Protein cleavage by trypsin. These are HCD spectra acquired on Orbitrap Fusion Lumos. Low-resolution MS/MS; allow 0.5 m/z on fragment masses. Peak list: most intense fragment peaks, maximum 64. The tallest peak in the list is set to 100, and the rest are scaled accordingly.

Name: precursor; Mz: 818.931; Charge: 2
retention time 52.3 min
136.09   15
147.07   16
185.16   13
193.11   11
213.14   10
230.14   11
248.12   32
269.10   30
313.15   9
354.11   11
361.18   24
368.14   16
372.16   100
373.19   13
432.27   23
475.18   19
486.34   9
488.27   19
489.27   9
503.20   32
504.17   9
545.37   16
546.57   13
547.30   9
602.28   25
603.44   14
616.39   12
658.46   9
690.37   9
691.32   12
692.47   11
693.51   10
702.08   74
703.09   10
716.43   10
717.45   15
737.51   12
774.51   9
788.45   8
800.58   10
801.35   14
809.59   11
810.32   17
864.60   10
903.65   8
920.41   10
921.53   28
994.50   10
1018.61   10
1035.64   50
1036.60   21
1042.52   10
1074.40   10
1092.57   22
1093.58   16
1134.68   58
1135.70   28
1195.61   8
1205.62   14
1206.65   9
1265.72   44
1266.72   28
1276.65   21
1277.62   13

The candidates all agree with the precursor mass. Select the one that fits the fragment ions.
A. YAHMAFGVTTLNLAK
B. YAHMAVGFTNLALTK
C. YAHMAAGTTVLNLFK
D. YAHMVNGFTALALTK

The answer is YAHMVNGFTALALTK, option D. The counts of b and y ions that match are 8 for A, 17 for B, 7 for C and 24 for D.

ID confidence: 0.99
Marked peaks:
b3 372.16
y13++ 702.08
y11 1134.68
y10 1035.64
y12 1265.72
b4 503.20
y2 248.12
y11 13C 1135.70
y12 13C 1266.72
y9 921.53
b5 602.28
y3 361.18
y4 432.27
b10 1092.57
y10 13C 1036.60
b12 1276.65
a4 475.18
b10 13C 1093.58
y1 147.07
y5 545.37
y7 717.45
b11 1205.62
b12 13C 1277.62
b3 13C 373.19
y6 616.39
b3-H2O 354.11
y2-H2O 230.14
b6 716.43
b10-H2O 1074.40
b8 920.41
y8 864.60
b4 13C 504.17
b11 13C 1206.65